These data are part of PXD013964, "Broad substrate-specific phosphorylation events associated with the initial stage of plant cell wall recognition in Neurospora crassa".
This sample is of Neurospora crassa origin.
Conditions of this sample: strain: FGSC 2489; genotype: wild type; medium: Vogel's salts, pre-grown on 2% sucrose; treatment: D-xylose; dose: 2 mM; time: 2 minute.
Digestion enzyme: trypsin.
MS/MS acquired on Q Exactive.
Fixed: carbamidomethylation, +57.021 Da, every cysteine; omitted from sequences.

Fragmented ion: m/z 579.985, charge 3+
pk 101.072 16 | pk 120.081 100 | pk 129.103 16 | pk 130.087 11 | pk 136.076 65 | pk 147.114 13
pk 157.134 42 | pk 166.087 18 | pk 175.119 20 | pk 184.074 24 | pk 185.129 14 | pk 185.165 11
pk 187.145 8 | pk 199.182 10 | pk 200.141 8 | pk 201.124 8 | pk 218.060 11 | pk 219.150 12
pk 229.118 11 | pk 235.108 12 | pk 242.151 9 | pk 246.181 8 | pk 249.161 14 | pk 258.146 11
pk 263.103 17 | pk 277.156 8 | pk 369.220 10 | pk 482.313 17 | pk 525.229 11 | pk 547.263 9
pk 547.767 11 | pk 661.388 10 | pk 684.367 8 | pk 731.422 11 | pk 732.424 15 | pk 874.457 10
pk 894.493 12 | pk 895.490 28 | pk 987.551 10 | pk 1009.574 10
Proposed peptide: FDLVYLILDRVDEK (probable)
Formula: C81H128N18O24
Calculated mass: 1736.9349 Da
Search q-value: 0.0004
From protein: DNA replication licensing factor MCM4 (NCU02539, Q7SHS5)
Organism: Neurospora crassa
Measured neutral mass: 1736.933 Da
Marked peaks: 120.081 Imm-F | 129.103 y1-H2O | 130.087 y1-NH3 | 136.076 Imm-Y | 147.114 y1 | 235.108 a2 | 258.146 y2-H2O | 263.103 b2 | 874.457 y7 | 987.551 y8